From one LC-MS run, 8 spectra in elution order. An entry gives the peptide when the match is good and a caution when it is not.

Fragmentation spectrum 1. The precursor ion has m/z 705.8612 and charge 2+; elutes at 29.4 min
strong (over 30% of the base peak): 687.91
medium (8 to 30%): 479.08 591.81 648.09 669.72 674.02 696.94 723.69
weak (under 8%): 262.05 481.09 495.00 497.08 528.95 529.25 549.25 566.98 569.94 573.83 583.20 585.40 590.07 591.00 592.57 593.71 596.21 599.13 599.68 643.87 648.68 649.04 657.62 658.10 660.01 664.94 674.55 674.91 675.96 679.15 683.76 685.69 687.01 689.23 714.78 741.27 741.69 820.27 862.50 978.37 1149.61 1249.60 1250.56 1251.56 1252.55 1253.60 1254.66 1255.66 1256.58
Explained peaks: 696.94 [p-H2O^2], 1149.61 [b(10)], 862.50 [b(7)], 549.25 [y(5)], 262.05 [y(2)]
First choice: (+304.21)-GAGTAAEGTESR (prob. 0.90)
Theoretical neutral mass: 1409.7071 Da
From protein: Long-chain-fatty-acid--CoA ligase (KY5_0297c, A0A291Q1D9)
Protein positions: 490-501
Taxon: Streptomyces formicae

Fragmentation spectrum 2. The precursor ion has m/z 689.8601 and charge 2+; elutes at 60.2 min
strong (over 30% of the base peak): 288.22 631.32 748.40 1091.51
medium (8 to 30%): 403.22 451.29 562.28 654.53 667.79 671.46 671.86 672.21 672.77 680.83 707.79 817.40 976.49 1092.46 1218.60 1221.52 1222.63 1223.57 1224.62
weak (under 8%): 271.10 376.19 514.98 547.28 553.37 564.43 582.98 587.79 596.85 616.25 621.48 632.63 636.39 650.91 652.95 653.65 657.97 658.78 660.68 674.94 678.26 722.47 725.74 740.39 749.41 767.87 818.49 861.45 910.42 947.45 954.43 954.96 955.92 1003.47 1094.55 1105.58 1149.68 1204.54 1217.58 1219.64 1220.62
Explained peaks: 1091.51 [b(8)], 288.22 [y(2)], 631.32 [y(5)], 748.40 [b(5)], 817.40 [y(7)], 562.28 [b(3)], 680.83 [p-H2O^2], 976.49 [b(7)], 403.22 [y(3)], 1092.46 [b(8) 13C], 1204.54 [b(9)], 1003.47 [y(9)], 376.19 [b(1)], 818.49 [y(7) 13C], 861.45 [b(6)], 271.10 [y(2)-NH3], 749.41 [b(5) 13C]
First choice: (+304.21)-AADADLDDLR (prob. 0.99)
Theoretical neutral mass: 1377.7061 Da
From protein: Epoxide hydrolase (KY5_5815, A0A291QHB1)
Protein positions: 26-35
Taxon: Streptomyces formicae

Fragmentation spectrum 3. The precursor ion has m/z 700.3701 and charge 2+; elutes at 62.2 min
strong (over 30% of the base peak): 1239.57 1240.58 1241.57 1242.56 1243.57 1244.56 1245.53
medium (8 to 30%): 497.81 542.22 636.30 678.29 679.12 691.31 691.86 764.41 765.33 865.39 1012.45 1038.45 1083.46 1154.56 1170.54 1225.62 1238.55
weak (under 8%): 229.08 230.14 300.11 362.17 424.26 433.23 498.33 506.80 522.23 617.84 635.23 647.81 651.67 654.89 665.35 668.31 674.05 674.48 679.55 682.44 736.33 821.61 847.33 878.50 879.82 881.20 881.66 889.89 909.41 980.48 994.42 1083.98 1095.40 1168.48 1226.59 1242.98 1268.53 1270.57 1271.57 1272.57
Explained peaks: 636.30 [y(6)], 691.31 [p-H2O^2], 764.41 [b(4)], 1225.62 [b(9)], 765.33 [y(7)], 1083.46 [b(7)], 1154.56 [b(8)], 1012.45 [b(6)], 1038.45 [y(9)], 865.39 [b(5)], 847.33 [b(5)-H2O], 878.50 [y(8)], 362.17 [b(1)], 635.23 [b(3)], 522.23 [b(2)], 1226.59 [b(9) 13C], 994.42 [b(6)-H2O], 300.11 [y(3)-NH3], 736.33 [a(4)], 229.08 [y(2)-NH3]
First choice: (+304.21)-GC(+57.02)LETFAAAR (prob. 0.99)
Theoretical neutral mass: 1398.7250 Da
From protein: N-acetylmannosamine kinase (KY5_6182, A0A291QHB2)
Protein positions: 258-267
Taxon: Streptomyces formicae

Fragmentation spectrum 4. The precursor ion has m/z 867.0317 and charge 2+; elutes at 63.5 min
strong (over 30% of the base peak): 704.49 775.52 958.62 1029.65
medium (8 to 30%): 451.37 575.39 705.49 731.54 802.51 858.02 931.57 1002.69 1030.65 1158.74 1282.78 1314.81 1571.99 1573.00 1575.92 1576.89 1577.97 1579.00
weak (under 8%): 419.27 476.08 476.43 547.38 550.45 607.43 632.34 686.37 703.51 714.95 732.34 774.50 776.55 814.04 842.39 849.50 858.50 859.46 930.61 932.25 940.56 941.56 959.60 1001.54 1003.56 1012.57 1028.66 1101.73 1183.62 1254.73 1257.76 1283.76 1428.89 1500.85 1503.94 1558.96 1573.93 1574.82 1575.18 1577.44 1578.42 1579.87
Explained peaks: 704.49 [y(4)], 1029.65 [b(9)], 958.62 [b(8)], 775.52 [y(5)], 731.54 [b(5)], 1158.74 [y(10)], 802.51 [b(6)], 1002.69 [y(8)], 451.37 [y(1)], 1282.78 [b(12)], 931.57 [y(7)], 1030.65 [b(9) 13C], 575.39 [b(3)], 1314.81 [y(12)], 705.49 [y(4) 13C], 858.02 [p-H2O^2], 930.61 [a(8)], 959.60 [b(8) 13C], 703.51 [a(5)], 547.38 [a(3)], 419.27 [b(1)], 776.55 [y(5) 13C], 1012.57 [b(9)-NH3], 632.34 [b(4)], 1283.76 [b(12) 13C], 607.43 [y(3)], 1003.56 [y(8) 13C], 476.43 [b(2)], 1257.76 [y(11)], 550.45 [y(2)], 732.34 [b(5) 13C], 940.56 [b(8)-H2O]
First choice: (+304.21)-NGVGVAGVAPGVK(+304.21) (prob. 0.99)
Theoretical neutral mass: 1732.0492 Da
From protein: Secreted subtilisin-like protease (KY5_1731, A0A291Q4X0)
Protein positions: 240-252
Taxon: Streptomyces formicae

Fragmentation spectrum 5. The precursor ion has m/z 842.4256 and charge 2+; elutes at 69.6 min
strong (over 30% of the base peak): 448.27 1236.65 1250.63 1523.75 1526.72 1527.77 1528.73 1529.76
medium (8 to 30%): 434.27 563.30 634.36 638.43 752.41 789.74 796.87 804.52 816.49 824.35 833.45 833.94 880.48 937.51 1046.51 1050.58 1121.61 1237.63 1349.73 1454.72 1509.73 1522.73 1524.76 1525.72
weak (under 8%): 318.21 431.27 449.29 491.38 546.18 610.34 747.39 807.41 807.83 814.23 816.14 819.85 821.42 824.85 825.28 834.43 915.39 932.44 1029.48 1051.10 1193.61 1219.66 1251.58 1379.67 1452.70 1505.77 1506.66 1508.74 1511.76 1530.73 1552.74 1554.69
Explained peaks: 1236.65 [b(9)], 1250.63 [y(11)], 448.27 [y(3)], 434.27 [b(1)], 1050.58 [b(7)], 1121.61 [b(8)], 1509.73 [b(11)], 804.52 [y(7)], 833.45 [p-H2O^2], 880.48 [b(5)], 752.41 [b(4)], 1046.51 [y(9)], 1237.63 [b(9) 13C], 638.43 [b(3)], 634.36 [y(5)], 1349.73 [b(10)], 563.30 [y(4)], 937.51 [b(6)], 1251.58 [y(11) 13C], 1193.61 [y(10)], 610.34 [a(3)], 932.44 [y(8)], 1219.66 [b(9)-NH3], 431.27 [y(3)-NH3], 1029.48 [y(9)-NH3], 747.39 [y(6)], 491.38 [b(2)], 318.21 [y(2)-NH3], 915.39 [y(8)-NH3], 546.18 [y(4)-NH3], 449.29 [y(3) 13C]
First choice: (+304.21)-EGFNQGLADLC(+57.02)R (prob. 0.99)
Theoretical neutral mass: 1682.8371 Da
From protein: Glutamate-1-semialdehyde 2,1-aminomutase (hemL, A0A291QDP8)
Protein positions: 182-193
Taxon: Streptomyces formicae

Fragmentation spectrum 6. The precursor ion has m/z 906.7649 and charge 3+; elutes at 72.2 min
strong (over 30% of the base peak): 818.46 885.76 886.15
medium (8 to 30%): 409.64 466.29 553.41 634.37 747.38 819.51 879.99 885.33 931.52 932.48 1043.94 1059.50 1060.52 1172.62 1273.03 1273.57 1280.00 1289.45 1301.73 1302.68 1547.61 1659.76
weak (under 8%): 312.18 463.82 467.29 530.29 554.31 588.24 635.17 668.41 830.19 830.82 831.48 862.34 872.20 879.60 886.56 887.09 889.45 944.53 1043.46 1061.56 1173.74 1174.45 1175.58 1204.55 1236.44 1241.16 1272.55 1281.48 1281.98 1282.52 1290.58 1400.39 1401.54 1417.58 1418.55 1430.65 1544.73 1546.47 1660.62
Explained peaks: 818.46 [b(5)], 1059.50 [y(8) or b(7)], 819.51 [b(5) 13C], 634.37 [b(3)], 931.52 [b(6)], 1273.03 [b(19)^2], 932.48 [b(6) 13C], 1302.68 [b(9) 13C], 1301.73 [b(9)], 1172.62 [b(8)], 1289.45 [y(10)], 553.41 [y(4)], 409.64 [b(5)^2], 747.38 [b(4)], 885.33 [y(14)-H2O^2], 466.29 [b(6)^2], 1659.76 [y(13) or b(12)], 1174.45 [y(9)], 312.18 [y(2)], 1290.58 [y(10) 13C], 668.41 [y(5)], 1173.74 [b(8) 13C], 1544.73 [b(11)], 944.53 [y(7)], 1417.58 [y(11)], 1546.47 [y(12)], 554.31 [y(4) 13C], 1175.58 [y(9) 13C]
First choice: (+304.21)-DVDLALQLEQDDDEM(+15.99)DQLHR (prob. 0.99)
Theoretical neutral mass: 2717.2775 Da
From protein: Phosphate-specific transport system accessory protein PhoU (KY5_3738, A0A291QB74)
Protein positions: 143-162
Taxon: Streptomyces formicae

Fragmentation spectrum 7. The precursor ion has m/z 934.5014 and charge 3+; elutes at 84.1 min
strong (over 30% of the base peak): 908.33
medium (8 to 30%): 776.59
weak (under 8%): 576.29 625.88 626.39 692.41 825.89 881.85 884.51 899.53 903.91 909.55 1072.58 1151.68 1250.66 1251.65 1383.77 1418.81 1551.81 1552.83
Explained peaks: 776.59 [y(14)^2], 1250.66 [b(9)], 1551.81 [y(14)], 625.88 [b(9)^2], 1552.83 [y(14) 13C], 884.51 [b(5)], 1251.65 [b(9) 13C], 1072.58 [y(9)], 1151.68 [b(8)], 1383.77 [y(12)], 1418.81 [b(11)]
First choice: (+304.21)-YIDSTPGIVPAPLTPEETAEIQR (prob. 0.60)

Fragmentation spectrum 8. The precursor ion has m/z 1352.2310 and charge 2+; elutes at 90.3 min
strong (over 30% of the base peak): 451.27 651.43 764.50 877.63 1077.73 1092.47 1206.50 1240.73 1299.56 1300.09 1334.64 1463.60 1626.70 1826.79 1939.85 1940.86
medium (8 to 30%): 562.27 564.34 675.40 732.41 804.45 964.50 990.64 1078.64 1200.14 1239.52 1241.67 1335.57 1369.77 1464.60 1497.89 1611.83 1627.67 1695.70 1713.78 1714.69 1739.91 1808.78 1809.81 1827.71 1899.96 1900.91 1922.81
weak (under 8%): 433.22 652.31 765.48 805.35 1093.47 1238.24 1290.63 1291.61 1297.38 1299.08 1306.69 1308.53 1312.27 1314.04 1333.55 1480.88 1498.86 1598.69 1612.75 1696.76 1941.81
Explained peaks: 651.43 [y(3)], 1939.85 [b(13)], 1463.60 [b(9)], 1626.70 [b(10)], 877.63 [y(5)], 1077.73 [y(7)], 764.50 [y(4)], 1826.79 [b(12)], 1240.73 [y(8)], 1940.86 [b(13) 13C], 1334.64 [b(8)], 451.27 [y(1)], 1092.47 [b(6)], 1206.50 [b(7)], 1713.78 [b(11)], 804.45 [b(4)], 1808.78 [b(12)-H2O], 1899.96 [y(13)], 675.40 [b(3)], 564.34 [y(2)], 1627.67 [b(10) 13C], 1464.60 [b(9) 13C], 1611.83 [y(11)], 1827.71 [b(12) 13C], 990.64 [y(6)], 964.50 [b(5)], 562.27 [b(2)], 1497.89 [y(10)], 1078.64 [y(7) 13C], 1695.70 [b(11)-H2O], 1369.77 [y(9)], 1900.91 [y(13) 13C], 1922.81 [b(13)-NH3], 1241.67 [y(8) 13C], 1335.57 [b(8) 13C], 1714.69 [b(11) 13C], 1739.91 [y(12)], 433.22 [b(1)], 1306.69 [a(8)], 765.48 [y(4) 13C], 652.31 [y(3) 13C], 1598.69 [a(10)], 1612.75 [y(11) 13C], 1093.47 [b(6) 13C], 1480.88 [y(10)-NH3], 805.35 [b(4) 13C], 1498.86 [y(10) 13C]
First choice: (+304.21)-QEIEC(+57.02)QNQEYSLLLSIK(+304.21) (prob. 0.99)
Theoretical neutral mass: 2702.4446 Da
From protein: Keratin, type I cytoskeletal 9 (KRT9, P35527)
Protein positions: 428-444
Taxon: Homo sapiens

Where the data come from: The sample derives from Streptomyces formicae. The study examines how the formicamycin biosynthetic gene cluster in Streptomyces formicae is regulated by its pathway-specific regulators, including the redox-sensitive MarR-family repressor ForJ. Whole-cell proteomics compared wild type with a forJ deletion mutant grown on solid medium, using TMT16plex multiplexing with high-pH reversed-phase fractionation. Sample conditions: material: whole-cell biomass; medium: SFM agar; time: 5 days growth. Peptides were generated by digestion with trypsin. The instrument in this experiment was Orbitrap Eclipse; ions were fragmented by CID. Fragments were measured at unit resolution, so match them within 0.5 m/z.